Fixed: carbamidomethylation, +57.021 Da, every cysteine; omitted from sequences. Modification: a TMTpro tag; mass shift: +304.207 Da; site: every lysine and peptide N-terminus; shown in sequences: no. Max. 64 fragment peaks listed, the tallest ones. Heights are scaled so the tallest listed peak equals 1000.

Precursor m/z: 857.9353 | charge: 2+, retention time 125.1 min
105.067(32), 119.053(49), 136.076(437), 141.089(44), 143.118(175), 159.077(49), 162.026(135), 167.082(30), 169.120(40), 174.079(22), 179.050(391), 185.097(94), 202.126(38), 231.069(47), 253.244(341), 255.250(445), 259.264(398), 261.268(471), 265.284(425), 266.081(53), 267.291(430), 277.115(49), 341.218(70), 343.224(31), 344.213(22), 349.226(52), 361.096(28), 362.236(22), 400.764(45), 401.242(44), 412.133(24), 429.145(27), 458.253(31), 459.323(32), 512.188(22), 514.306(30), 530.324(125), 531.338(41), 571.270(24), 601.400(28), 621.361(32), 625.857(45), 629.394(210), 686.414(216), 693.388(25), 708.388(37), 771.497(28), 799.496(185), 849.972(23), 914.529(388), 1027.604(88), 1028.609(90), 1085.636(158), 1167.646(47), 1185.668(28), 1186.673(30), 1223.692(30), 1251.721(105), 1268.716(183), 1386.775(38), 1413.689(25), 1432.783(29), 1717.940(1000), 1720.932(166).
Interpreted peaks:
- 179.050: y_1+ +C
- 266.081: y_2+ +S
- 429.145: y_3+ +Y
- 362.236: b_1+ +G
- 530.324: b_3+ +PA
- 629.394: b_4+ +V
- 686.414: b_5+ +G
- 799.496: b_6+ +I
- 914.529: b_7+ +D
- 1027.604: b_8+ +L
- 1185.668: b_10+ +GT
- 512.188: y_4-H2O+
- 1268.716: b_11-H2O+
- 601.400: a_4+
- 341.218: internal AVGI
- 136.076: imm. Y
- 1028.609: b_8+ isotope
- 1186.673: b_10+ isotope
Call: GPAVGIDLGTTYSC
Confidence in the match: 0.99
Lower-ranked matches: none
Chemical formula: C68[13C]7H120N16[15N]2O25S
Measured neutral mass: 1713.856 Da

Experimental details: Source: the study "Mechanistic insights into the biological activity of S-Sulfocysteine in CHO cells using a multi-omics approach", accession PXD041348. The specimen is from Cricetulus griseus. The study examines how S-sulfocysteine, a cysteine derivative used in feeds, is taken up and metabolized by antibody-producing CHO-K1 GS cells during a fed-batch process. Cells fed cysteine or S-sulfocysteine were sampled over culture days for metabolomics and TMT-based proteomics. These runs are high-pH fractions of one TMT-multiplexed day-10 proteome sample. Recorded for this sample: run type: fraction series; strain: CHO-K1 GS; material: cells; extract: tryptic peptides, high pH reversed-phase fraction; fraction: fraction 2. Enzymatic digestion was performed using trypsin. The instrument used was timsTOF Pro.